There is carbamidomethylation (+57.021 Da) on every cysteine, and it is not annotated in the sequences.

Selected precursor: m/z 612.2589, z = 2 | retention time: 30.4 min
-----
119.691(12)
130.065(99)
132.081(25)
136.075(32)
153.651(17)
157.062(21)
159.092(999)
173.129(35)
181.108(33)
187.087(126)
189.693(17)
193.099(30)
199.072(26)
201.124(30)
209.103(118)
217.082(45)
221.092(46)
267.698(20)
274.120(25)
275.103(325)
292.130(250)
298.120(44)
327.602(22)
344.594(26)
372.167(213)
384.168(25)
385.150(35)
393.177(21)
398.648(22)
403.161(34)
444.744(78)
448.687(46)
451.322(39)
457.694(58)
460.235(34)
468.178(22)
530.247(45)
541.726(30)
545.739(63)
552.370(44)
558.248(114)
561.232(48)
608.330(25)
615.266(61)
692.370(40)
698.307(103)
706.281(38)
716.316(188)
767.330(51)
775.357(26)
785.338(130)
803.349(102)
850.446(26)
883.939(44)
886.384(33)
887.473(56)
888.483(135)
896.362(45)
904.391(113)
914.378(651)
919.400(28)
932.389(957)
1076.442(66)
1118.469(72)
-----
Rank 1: AHYWGTSEWS
Probability correct: 0.99
PTMs: none
Monoisotopic mass: 1222.5043 Da
Precursor mass error: -0.9 ppm
Matched intensity: 68%
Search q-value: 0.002
Precursor neutral mass: 1222.503 Da
Peptide ends: one end was not made by the enzyme
Assignments: 136.075 immonium Y, 159.092 immonium W, 181.108 a2, 199.072 internal-SE-H2O, 209.103 b2, 217.082 internal-SE, 274.120 y2-H2O, 292.130 y2, 372.167 b3, 403.161 y3-H2O, 457.694 b8-H2O++, 558.248 b4, 615.266 b5, 698.307 b6-H2O, 716.316 b6, 775.357 a7, 785.338 b7-H2O, 803.349 b7, 904.391 a8, 914.378 b8-H2O, 932.389 b8, 1118.469 b9

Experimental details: The sample was obtained from Ferrimicrobium acidiphilum DSM 19497. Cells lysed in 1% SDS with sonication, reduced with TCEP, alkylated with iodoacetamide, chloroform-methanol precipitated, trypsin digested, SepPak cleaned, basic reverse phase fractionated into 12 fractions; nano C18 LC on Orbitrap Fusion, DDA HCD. Sample details: strain: DSM 19497; material: cells. The sample was digested using trypsin. Mass spectrometer Orbitrap Fusion, fragmentation HCD.